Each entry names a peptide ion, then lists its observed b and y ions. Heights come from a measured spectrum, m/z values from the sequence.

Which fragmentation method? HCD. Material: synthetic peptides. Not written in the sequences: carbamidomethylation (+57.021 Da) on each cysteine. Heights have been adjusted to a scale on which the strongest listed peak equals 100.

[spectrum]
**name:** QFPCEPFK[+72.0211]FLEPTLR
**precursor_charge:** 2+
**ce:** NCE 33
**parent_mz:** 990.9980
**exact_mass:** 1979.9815
MZ 175.119 INT 21 y1;
MZ 276.134 INT 7 b2;
MZ 288.203 INT 6 y2;
MZ 373.187 INT 5 b3;
MZ 486.303 INT 53 y4;
MZ 615.346 INT 15 y5;
MZ 660.372 INT 13 y10 2+;
MZ 728.430 INT 17 y6;
MZ 875.499 INT 38 y7;
MZ 1075.615 INT 16 y8;
MZ 1222.683 INT 9 y9;
MZ 1319.736 INT 100 y10;
MZ 1448.778 INT 17 y11

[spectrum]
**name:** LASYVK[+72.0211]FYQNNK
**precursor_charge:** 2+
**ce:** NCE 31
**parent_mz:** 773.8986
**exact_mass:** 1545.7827
MZ 147.113 INT 19 y1;
MZ 185.128 INT 91 b2;
MZ 261.156 INT 26 y2;
MZ 272.160 INT 70 b3;
MZ 375.199 INT 60 y3;
MZ 435.224 INT 12 b4;
MZ 503.257 INT 39 y4;
MZ 507.256 INT 6 y7 2+;
MZ 534.292 INT 3 b5;
MZ 556.790 INT 11 y8 2+;
MZ 638.322 INT 6 y9 2+;
MZ 666.321 INT 73 y5;
MZ 681.838 INT 2 y10 2+;
MZ 717.357 INT 4 y11 2+;
MZ 734.408 INT 4 b6;
MZ 813.389 INT 77 y6;
MZ 881.477 INT 1 b7;
MZ 1013.505 INT 100 y7;
MZ 1044.540 INT 1 b8;
MZ 1112.573 INT 55 y8;
MZ 1275.637 INT 14 y9;
MZ 1362.669 INT 15 y10;
MZ 1433.706 INT 2 y11

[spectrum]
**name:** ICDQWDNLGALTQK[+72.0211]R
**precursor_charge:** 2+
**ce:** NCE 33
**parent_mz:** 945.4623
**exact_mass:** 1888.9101
MZ 175.119 INT 16 y1;
MZ 375.235 INT 15 y2;
MZ 503.294 INT 13 y3;
MZ 604.341 INT 32 y4;
MZ 717.425 INT 28 y5;
MZ 788.462 INT 18 y6;
MZ 845.484 INT 100 y7;
MZ 958.568 INT 26 y8;
MZ 1072.611 INT 42 y9;
MZ 1102.462 INT 2 b9;
MZ 1187.638 INT 55 y10;
MZ 1373.717 INT 37 y11;
MZ 1501.776 INT 8 y12;
MZ 1616.803 INT 16 y13

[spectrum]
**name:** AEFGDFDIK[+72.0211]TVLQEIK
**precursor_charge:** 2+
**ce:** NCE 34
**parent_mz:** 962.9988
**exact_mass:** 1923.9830
MZ 147.113 INT 35 y1;
MZ 201.087 INT 100 b2;
MZ 260.197 INT 30 y2;
MZ 348.155 INT 13 b3;
MZ 389.239 INT 23 y3;
MZ 405.177 INT 4 b4;
MZ 517.298 INT 36 y4;
MZ 520.204 INT 13 b5;
MZ 630.382 INT 81 y5;
MZ 729.451 INT 45 y6;
MZ 782.299 INT 10 b7;
MZ 830.498 INT 83 y7;
MZ 1030.614 INT 99 y8;
MZ 1143.698 INT 45 y9;
MZ 1258.725 INT 53 y10;
MZ 1405.794 INT 20 y11;
MZ 1520.821 INT 13 y12;
MZ 1577.842 INT 17 y13;
MZ 1724.911 INT 5 y14